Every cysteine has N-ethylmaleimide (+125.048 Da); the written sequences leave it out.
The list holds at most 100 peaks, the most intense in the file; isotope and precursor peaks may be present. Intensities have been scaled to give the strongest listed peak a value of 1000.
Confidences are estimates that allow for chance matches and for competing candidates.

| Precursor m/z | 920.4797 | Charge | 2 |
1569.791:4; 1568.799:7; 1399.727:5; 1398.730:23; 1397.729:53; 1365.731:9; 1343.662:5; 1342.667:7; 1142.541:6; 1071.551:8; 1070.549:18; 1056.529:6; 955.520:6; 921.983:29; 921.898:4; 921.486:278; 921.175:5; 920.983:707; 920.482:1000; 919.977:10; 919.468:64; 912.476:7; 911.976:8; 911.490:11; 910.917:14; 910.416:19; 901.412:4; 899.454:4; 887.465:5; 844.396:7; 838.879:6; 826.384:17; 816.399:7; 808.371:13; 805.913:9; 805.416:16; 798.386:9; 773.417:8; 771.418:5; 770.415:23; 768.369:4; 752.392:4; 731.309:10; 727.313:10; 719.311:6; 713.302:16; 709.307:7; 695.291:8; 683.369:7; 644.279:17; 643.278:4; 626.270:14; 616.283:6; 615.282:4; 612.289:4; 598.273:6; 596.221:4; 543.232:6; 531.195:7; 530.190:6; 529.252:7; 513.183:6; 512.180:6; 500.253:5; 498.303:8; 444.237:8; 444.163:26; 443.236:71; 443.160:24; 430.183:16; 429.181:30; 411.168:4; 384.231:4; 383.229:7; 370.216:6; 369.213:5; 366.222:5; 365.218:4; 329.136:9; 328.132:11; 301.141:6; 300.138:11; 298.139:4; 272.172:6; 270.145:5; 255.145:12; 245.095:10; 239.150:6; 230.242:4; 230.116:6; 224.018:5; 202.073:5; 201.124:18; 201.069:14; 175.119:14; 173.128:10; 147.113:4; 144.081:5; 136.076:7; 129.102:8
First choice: VRLESIGAEDIVDGNPR, 99%
Modifications: none
Precursor error: -2.1 ppm
Share of listed intensity explained: 77%
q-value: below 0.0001
Protein's organism: Drosophila melanogaster
Precursor neutral mass: 1838.945 Da
Order taken from the database: V1-E4, S5-I6, G7-E9, I11-D13, G14-N15
Fragment annotation:
175.12,y1
272.17,y2
443.24,y4
770.42,y7
1142.54,y11
1342.67,y13
498.30,b4
955.52,b9
1070.55,b10
1397.73,b13
1568.80,b15
255.15,y2-17
239.15,b2-17
911.98,precursor-17(2+)
920.48,precursor(2+)
444.24,y4 M+1
771.42,y7 M+1
912.48,precursor-17(2+) M+1
920.98,precursor(2+) M+1
921.49,precursor(2+) M+2
921.98,precursor(2+) M+3
1071.55,b10 M+1
1343.66,y13 M+1
1398.73,b13 M+1
1399.73,b13 M+2
1569.79,b15 M+1

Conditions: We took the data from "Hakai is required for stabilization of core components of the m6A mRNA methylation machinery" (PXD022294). Species sampled: Drosophila melanogaster. Sample details: strain: S2R+; material: cells; genotype: control knockdown (lacZ dsRNA). The digest was prepared with trypsin. Setup: Q Exactive Plus, HCD.